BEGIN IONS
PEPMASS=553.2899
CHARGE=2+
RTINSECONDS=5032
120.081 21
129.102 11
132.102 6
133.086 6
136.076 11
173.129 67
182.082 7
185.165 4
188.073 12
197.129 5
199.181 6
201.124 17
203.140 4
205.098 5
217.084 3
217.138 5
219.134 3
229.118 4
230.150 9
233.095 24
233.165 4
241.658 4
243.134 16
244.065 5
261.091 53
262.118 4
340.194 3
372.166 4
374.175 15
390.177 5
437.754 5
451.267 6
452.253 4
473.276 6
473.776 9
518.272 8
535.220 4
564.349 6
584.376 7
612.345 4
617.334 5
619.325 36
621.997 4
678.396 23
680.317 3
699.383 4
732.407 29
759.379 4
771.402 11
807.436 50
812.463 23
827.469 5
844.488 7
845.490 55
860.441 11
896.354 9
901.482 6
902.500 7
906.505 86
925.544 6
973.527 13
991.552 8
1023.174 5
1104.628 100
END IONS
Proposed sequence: MELLTKQGW - 0.99
PTMs: none
Formula: C50H80N12O14S
Calculated monoisotopic mass: 1104.5638 Da
Mass error: +1.3 ppm
Bonds covered: 7 of 8
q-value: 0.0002
Order not fixed by the main ion series: M1-E2
Peak identities: 205.098 y1, 233.095 a2, 261.091 b2, 262.118 y2, 372.166 y3-H2O, 374.175 b3, 390.177 y3, 518.272 y4, 619.325 y5, 699.383 b6-NH3, 732.407 y6, 827.469 y7-H2O, 845.490 y7, 901.482 b8
Further peaks fit a co-eluting peptide: SIVENIRIY (2+), giving 182.082 y1, 201.124 b2, 451.267 y3, 564.349 y4, 678.396 y5, 807.436 y6, 812.463 b7, 906.505 y7, 925.544 b8

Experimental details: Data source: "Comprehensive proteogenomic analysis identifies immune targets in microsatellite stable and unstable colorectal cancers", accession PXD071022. The analysed material came from Homo sapiens. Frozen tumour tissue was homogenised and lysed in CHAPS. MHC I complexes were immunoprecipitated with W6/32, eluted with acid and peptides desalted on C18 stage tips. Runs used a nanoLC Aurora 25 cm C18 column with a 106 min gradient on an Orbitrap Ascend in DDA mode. Sample conditions: material: primary tumor tissue (colon); clinical group: colorectal signet ring cell carcinoma; extract: HLA class I peptides (W6/32 immunoprecipitation). Digestion protocol: none (no protease). Measurements were performed with Orbitrap Ascend as the instrument.